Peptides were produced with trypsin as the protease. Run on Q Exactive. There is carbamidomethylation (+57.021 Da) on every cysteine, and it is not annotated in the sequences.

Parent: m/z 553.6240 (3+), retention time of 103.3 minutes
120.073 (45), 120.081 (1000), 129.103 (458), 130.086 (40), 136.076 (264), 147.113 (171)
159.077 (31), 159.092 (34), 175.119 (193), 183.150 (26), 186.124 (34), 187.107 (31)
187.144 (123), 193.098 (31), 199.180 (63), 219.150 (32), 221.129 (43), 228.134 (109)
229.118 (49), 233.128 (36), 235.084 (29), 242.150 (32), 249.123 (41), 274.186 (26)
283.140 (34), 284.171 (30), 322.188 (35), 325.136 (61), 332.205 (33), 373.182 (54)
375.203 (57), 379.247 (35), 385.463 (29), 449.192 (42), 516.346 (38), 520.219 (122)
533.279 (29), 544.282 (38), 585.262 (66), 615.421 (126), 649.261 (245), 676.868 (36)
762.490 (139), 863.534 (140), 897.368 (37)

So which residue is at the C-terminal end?
Lysine, K.

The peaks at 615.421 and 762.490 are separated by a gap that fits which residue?
With a residue mass of 147.068, phenylalanine (F) matches the gap of 147.069.

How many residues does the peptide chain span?
Length: 13 residues.

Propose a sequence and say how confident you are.
RTDM(+15.99)EFTFVQLKK
Match confidence: 99%

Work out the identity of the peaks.
120.081 is imm(F), 129.103 is y1-H2O, 649.261 is b5, 147.113 is y1, 863.534 is y7, 762.490 is y6, 615.421 is y5, 520.219 is b4, 228.134 is internal-VQ, 585.262 is b5-CH4SO, 325.136 is b5^2+, 375.203 is internal-FVQ, 373.182 is b3, 221.129 is internal-FT-CO, 449.192 is b7^2+, 249.123 is internal-FT, 130.086 is y1-NH3, 516.346 is y4, 897.368 is b7, 242.150 is internal-QL